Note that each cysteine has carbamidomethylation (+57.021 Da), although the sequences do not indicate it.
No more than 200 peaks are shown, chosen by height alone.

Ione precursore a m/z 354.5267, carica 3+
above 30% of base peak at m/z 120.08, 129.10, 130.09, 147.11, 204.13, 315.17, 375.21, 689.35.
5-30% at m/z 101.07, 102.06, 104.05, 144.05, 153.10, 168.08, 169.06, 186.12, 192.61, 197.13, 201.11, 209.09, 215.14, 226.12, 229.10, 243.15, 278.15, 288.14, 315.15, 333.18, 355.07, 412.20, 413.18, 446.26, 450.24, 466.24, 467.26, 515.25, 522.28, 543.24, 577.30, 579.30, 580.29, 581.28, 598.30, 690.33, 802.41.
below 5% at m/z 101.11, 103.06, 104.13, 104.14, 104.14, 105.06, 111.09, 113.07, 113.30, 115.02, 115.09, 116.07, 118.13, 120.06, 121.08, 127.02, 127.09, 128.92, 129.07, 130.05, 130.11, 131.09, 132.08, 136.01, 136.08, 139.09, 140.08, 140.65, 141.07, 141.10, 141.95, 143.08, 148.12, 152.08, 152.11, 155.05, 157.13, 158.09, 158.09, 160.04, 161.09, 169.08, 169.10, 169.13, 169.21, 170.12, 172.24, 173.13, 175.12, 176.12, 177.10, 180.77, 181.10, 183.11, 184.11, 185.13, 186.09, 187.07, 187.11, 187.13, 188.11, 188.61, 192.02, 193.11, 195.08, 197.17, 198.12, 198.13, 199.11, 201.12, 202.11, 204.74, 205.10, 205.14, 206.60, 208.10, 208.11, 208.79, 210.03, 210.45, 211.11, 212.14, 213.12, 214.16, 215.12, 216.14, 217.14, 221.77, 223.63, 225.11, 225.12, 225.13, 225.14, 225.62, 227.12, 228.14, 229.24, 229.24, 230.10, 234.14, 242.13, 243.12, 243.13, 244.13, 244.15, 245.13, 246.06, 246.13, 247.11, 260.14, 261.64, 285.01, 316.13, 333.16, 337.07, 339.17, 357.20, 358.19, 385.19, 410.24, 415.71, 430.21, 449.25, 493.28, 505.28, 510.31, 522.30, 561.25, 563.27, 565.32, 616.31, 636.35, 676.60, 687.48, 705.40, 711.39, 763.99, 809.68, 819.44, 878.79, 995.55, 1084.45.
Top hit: ELNKMLEGK - confident
Modifications: none
Chemical formula: C45H80N12O15S
Monoisotopic mass: 1060.5587 Da
Precursor error: -0.4 ppm
Intensity explained: 37%
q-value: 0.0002
Organism: Mus musculus
Precursor neutral mass: 1060.558 Da
Labelled peaks: 101.11 is immonium K; 102.06 is a1; 104.05 is immonium M; 129.10 is y1-H2O; 130.09 is y1-NH3; 130.11 is y1-H2O 13C; 131.09 is y1-NH3 13C; 147.11 is y1; 148.12 is y1 13C; 158.09 is y3-H2O(2+); 186.12 is y2-H2O; 187.11 is y2-NH3; 187.13 is y2-H2O 13C; 204.13 is y2; 205.14 is y2 13C; 215.12 is y4-NH3(2+); 215.14 is a2; 216.14 is a2 13C; 223.63 is y4(2+); 225.12 is b2-H2O; 234.14 is b4-H2O(2+); 243.13 is b2; 315.17 is y3-H2O; 333.18 is y3; 339.17 is b3-H2O; 446.26 is y4; 467.26 is b4-H2O; 577.30 is y5; 598.30 is b5-H2O; 616.31 is b5; 705.40 is y6; 711.39 is b6-H2O; 802.41 is y7-NH3; 819.44 is y7

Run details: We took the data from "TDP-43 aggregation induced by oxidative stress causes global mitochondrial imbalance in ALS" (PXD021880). The sample analysed here came from Mus musculus. The proteins had been digested by trypsin. Acquisition was done on Q Exactive HF. Multiply charged fragments may be listed at their singly charged m/z, since the data were charge-deconvoluted.